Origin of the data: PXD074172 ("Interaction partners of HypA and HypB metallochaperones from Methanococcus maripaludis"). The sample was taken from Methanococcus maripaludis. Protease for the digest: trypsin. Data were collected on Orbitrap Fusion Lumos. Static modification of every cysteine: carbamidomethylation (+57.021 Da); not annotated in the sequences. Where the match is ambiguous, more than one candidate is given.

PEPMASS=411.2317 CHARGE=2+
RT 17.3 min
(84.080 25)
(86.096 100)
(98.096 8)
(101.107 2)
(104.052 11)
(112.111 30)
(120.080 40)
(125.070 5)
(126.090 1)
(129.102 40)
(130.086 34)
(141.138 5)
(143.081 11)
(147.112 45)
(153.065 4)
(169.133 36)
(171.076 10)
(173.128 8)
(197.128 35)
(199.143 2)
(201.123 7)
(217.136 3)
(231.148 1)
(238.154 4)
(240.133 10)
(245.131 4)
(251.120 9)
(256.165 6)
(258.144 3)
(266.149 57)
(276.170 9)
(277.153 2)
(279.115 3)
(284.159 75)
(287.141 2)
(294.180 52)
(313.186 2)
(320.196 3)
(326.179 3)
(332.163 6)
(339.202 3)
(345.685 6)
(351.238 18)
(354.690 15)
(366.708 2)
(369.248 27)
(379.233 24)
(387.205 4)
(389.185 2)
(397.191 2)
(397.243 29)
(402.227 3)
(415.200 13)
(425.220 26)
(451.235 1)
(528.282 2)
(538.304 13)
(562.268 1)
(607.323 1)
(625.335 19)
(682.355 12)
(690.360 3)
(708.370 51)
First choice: (+26.02)-IGSLMFK (confidence 70%)
Measured neutral mass: 820.449 Da
Matched peaks: imm. K-NH3 (84.080) | imm. L/I (86.096) | imm. K (101.107) | imm. M (104.052) | a1 (112.111) | imm. F (120.080) | y1-H2O (129.102) | y1-NH3 (130.086) | y1 (147.112) | a2 (169.133) | int. SL-CO (173.128) | b2 (197.128) | int. SL (201.123) | int. LM-CO (217.136) | int. GSL-H2O (240.133) | int. LM (245.131) | int. MF-CO (251.120) | a3 (256.165) | int. GSL (258.144) | b3-H2O (266.149) | y2-H2O (276.170) | y2-NH3 (277.153) | int. MF (279.115) | b3 (284.159) | y2 (294.180) | int. SLM (332.163) | a4 (369.248) | b4-H2O (379.233) | int. GSLM (389.185) | b4 (397.243) | prec-H2O 2+ (402.227) | y3 (425.220) | b5 (528.282) | y4 (538.304) | y5-H2O (607.323) | y5 (625.335) | y6 (682.355)